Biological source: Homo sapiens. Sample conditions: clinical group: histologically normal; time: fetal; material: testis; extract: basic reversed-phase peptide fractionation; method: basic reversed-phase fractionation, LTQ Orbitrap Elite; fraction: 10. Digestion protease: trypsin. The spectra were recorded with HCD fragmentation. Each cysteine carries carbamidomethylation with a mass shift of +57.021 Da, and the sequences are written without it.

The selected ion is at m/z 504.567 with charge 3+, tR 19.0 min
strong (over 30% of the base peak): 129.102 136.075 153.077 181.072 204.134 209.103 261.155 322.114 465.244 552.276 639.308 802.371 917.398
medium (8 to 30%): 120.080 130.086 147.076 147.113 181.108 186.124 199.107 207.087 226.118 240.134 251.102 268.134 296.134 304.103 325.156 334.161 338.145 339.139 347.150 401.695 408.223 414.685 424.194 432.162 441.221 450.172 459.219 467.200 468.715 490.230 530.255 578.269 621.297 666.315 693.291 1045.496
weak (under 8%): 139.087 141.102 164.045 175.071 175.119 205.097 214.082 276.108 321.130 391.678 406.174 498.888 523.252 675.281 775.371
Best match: (carb)-HASQKDYSSGFGGK
How sure: secure, 99%
Other candidates: n/a
PTMs: carbamylation on the N-terminus; Calculated mass: 1510.6801 Da; Cleavages seen: 12 of 13; Protein match: Src substrate cortactin (CTTN, Q14247); Species: Homo sapiens; Order taken from the database: A2-S3
Marked peaks: F immonium (120.080); y1-H2O (129.102); y1-NH3 (130.086); Y immonium (136.075); internal SS-CO (147.076); y1 (147.113); a1 (153.077); internal SS (175.071); b1 (181.072); y2-H2O (186.124); y2 (204.134); internal GF (205.097); internal YS (251.102); y3 (261.155); b3-H2O (321.130); b3 (339.139); b6-NH3 2+ (347.150); y4 (408.223); b4-NH3 (450.172); internal SQKD (459.219); y5 (465.244); b4 (467.200); precursor-NH3 3+ (498.888); y10 2+ (523.252); y6 (552.276); b5-NH3 (578.269); y7-H2O (621.297); y7 (639.308); y13 2+ (666.315); b6-NH3 (693.291); y8 (802.371); y9 (917.398); y10 (1045.496)